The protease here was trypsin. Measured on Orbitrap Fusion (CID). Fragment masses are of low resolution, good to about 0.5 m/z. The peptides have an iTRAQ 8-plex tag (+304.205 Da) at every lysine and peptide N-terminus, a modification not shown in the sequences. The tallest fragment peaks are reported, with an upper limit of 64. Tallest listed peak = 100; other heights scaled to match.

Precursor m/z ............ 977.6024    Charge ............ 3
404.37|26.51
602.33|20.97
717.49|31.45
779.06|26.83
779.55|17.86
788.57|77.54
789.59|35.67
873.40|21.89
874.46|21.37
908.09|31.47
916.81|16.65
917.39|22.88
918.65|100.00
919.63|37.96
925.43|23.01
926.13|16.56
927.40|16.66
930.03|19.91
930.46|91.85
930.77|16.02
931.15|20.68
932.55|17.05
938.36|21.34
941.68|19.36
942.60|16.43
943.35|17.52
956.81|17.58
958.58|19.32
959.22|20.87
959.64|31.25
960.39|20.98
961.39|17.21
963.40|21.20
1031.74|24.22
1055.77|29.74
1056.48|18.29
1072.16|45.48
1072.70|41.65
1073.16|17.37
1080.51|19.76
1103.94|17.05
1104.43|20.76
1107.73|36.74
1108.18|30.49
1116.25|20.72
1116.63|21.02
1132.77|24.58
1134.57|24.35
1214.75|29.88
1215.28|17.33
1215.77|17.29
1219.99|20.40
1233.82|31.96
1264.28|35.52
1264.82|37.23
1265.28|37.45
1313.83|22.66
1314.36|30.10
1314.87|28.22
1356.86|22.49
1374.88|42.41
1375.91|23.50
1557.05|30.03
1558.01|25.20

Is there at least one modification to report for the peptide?
No, none to report.

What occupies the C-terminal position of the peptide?
R = arginine.

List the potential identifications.
1) VVTIAPGLFATPLLTTLPDKVR (0.99)

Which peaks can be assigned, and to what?
  404.37 b1
  717.49 b4
  779.06 y11++
  788.57 b5
  789.59 b5 iso1
  918.65 y5
  919.63 y5 iso1
  941.68 b16-H2O++
  1031.74 y6
  1055.77 b8
  1072.16 y17++
  1104.43 b19-H2O++
  1107.73 y18++
  1132.77 y7
  1214.75 y20++
  1233.82 y8
  1264.28 y21++
  1356.86 b11-H2O
  1374.88 b11
  1375.91 b11 iso1
  1557.05 y11
  1558.01 y11 iso1

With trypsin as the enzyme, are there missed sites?
The missed-cleavage count is 1, with no cut after K20.

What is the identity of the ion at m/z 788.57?
m/z 788.57, ion b5, the first 5 residues (VVTIA), charge 1+.